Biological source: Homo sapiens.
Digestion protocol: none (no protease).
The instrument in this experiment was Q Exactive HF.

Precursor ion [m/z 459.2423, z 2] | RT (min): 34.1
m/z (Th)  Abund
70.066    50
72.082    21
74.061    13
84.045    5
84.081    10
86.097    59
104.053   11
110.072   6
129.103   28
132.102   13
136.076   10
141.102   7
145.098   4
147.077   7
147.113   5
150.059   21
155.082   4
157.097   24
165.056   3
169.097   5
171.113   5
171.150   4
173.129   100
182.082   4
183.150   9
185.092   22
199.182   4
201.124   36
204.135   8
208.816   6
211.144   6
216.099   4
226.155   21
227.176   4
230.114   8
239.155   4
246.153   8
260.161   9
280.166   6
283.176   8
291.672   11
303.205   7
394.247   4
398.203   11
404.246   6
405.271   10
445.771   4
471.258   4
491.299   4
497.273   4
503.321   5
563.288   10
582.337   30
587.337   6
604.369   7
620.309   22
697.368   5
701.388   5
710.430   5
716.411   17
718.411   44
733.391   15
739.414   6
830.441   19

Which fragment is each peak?
150.059 y1, 563.288 y5, 620.309 y6, 733.391 y7, 830.441 y8, 185.092 b2, 280.166 b3-H2O, 157.097 a2, 283.176 internal GPK, 70.066 Imm-P, 74.061 Imm-T, 84.081 Imm-K-NH3, 86.097 Imm-L/I, 104.053 Imm-M

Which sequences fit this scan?
SPIGPKSTM (prob. 99%)
Probable second peptide in the scan: TVNTSLVGK, 2+, precursor 459.77. Ions: 147.113 y1, 201.124 b2, 204.135 y2, 303.205 y3, 503.321 y5, 604.369 y6, 718.411 y7